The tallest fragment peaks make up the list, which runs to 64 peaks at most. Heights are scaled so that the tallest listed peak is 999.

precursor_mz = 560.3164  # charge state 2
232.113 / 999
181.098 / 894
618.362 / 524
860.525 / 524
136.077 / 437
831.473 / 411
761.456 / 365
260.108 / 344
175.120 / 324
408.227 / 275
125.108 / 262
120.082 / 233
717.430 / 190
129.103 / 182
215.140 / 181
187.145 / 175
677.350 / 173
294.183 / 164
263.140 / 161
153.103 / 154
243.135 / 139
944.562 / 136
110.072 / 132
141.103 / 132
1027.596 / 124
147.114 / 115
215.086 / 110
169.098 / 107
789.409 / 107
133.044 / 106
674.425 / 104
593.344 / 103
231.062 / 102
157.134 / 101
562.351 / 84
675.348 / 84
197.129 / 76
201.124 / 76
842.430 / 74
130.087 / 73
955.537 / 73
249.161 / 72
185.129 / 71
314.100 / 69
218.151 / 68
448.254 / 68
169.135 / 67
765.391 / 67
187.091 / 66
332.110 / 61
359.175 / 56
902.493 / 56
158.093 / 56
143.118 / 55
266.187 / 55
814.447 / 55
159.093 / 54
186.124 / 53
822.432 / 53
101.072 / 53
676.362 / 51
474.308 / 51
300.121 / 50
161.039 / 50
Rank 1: C[Carbamidomethyl]VVSSLSLVR (99%)
PTMs: carbamidomethylation on C1; Molecular formula: C47H86N14O15S; Calculated mass: 1118.6118 Da; Intensity explained: 28%; From protein: Growth regulation protein (CAALFM_C700810WA, A0A1D8PQP1); Organism: Candida albicans; Measured neutral mass: 1118.618 Da; Order taken from the database: C1-V2, S5-L6, S7-V9
Fragment ions:
y1+ +R 175.120
y4+ +SLV 474.308
y6+ +SL 674.425
y7+ +S 761.456
y8+ +V 860.525
b2+ +C[Carbamidomethyl]V 260.108
b3+ +V 359.175
y1-NH3+ 158.093
a1+ 133.044
a2+ 232.113

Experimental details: Sample species: Candida albicans. The sample: material: isolated mitochondria; extract: FASP trypsin digest. Proteins were proteolysed with trypsin. Instrument used: LTQ Orbitrap Elite. Fragmentation used: HCD.